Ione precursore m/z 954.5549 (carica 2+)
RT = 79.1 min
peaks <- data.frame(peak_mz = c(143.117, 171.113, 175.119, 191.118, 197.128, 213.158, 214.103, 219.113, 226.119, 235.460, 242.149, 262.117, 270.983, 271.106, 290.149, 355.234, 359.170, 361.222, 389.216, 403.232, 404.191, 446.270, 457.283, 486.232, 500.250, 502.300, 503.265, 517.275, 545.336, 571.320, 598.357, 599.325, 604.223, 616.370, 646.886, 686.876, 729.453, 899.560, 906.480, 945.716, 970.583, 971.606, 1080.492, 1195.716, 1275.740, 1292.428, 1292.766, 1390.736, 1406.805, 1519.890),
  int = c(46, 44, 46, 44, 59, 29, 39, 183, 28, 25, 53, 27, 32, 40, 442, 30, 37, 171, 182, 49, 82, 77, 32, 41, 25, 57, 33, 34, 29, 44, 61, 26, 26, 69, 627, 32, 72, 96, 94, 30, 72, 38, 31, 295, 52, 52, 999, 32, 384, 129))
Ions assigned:
y(1)	175.12
y(4)	446.27
y(5)	545.34
y(6)	616.37
y(7)	729.45
y(9)	899.56
y(12)	1195.72
y(12)^2	598.36
y(13)	1292.77
y(13)^2	646.89
y(14)	1406.81
b(2)	219.11
b(3)	290.15
b(4)	389.22
b(5)	502.30
y(13)-NH3	1275.74
b(6)-NH3	599.33
a(2)	191.12
a(4)	361.22
int(AV-CO)	143.12
int(AV)	171.11
int(VI)	213.16
int(PQ)	226.12
int(AAV)	242.15
int(AAVI)	355.23
Best hit: FAAVINPPQAGILAVGTIR [secure, 99%]
Mods: none
Molecular formula: C88H146N24O23
Intensity explained: 78%
Observed mass: 1907.095 Da

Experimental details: Sample: Aspergillus brasiliensis CBS 101740. Conditions of this sample: strain: CBS 101740; material: conidia; treatment: pulsed light; dose: 1.24 J/cm2. Cleaved with trypsin. Spectra from Q Exactive HF.